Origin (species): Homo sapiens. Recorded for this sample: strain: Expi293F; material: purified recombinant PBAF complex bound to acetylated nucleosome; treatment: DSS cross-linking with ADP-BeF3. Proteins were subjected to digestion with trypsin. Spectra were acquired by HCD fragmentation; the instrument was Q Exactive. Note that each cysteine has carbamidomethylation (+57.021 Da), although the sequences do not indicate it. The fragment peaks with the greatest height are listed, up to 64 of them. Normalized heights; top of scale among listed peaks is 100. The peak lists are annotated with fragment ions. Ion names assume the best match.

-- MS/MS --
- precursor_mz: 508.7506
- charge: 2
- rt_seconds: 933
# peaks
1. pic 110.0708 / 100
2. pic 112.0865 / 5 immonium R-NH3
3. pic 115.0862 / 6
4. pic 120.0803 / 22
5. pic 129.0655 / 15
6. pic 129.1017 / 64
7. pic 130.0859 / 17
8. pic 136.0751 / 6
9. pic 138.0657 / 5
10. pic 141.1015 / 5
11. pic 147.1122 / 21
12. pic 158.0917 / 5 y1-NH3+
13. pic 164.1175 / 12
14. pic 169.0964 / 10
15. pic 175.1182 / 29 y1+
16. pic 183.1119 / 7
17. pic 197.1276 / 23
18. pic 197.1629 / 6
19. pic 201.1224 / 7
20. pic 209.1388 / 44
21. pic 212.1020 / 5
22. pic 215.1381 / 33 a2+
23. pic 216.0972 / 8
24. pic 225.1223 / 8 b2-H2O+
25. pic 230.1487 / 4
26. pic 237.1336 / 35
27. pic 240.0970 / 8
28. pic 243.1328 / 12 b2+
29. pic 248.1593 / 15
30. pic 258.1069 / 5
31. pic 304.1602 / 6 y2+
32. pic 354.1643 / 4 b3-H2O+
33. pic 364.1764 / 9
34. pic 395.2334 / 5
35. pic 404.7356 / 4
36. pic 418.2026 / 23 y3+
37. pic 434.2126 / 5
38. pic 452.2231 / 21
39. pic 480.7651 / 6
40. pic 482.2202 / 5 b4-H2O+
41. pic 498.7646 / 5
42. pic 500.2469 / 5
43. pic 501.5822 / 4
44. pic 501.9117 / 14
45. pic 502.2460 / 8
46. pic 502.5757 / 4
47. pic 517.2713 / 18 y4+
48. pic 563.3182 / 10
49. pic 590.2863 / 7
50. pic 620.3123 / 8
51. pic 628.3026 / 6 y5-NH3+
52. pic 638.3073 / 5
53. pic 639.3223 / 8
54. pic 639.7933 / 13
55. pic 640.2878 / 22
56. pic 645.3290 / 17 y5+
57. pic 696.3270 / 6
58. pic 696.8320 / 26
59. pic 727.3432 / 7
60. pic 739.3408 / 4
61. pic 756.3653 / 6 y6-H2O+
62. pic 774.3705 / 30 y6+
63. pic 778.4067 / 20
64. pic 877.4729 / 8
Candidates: {"EIEQVNER": "very high, 99%"}
Modified residues: none; Elemental formula: C41H69N13O17; Error: -6.7 ppm; Backbone bonds with an ion: 6 of 7; Protein match: TCF3 fusion partner (TFPT, P0C1Z6); Location: 91-98; Observed mass: 1015.487 Da; Residues the ladder does not order: E1-I2
Probably co-isolated: HVTNPAFTK, charge 2, m/z 507.77; its peaks: y1+ 147.1122, b2+ 237.1336, y2+ 248.1593, b4+ 452.2231, y5+ 563.3182, b6+ 620.3123, y7+ 778.4067, y8+ 877.4729